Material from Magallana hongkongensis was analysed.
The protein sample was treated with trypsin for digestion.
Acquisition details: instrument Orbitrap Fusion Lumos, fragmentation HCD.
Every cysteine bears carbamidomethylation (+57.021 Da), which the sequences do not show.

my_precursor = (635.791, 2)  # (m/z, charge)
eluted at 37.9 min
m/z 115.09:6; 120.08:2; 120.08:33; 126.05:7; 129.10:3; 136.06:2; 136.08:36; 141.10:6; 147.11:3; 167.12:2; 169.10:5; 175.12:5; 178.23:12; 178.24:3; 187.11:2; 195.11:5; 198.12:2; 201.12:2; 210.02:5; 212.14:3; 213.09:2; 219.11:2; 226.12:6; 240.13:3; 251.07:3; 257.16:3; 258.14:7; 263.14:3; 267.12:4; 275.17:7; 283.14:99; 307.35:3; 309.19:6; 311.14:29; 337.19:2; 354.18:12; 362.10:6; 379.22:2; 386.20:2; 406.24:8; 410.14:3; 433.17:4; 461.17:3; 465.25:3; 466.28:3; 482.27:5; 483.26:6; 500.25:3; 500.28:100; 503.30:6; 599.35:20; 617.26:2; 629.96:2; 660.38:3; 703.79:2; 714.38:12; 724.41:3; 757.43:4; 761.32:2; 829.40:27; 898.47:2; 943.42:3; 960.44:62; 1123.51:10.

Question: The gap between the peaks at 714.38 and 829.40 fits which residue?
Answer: With a residue mass of 115.03, aspartate (D) matches the gap of 115.02.

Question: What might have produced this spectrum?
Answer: FYMDDVPQQK
Estimated confidence: 0.99

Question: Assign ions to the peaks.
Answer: 120.08 is imm. F, 129.10 is y1-18, 136.08 is imm. Y, 147.11 is y1, 198.12 is int. PQ-28, 226.12 is int. PQ, 257.16 is y2-18, 258.14 is y2-17, 275.17 is y2, 283.14 is a2, 311.14 is b2, 354.18 is int. PQQ, 362.10 is int. MDD, 386.20 is y3-17, 410.14 is int. YMD, 461.17 is int. MDDV, 482.27 is y4-18, 483.26 is y4-17, 500.28 is y4, 599.35 is y5, 714.38 is y6, 829.40 is y7, 943.42 is y8-17, 960.44 is y8, 1123.51 is y9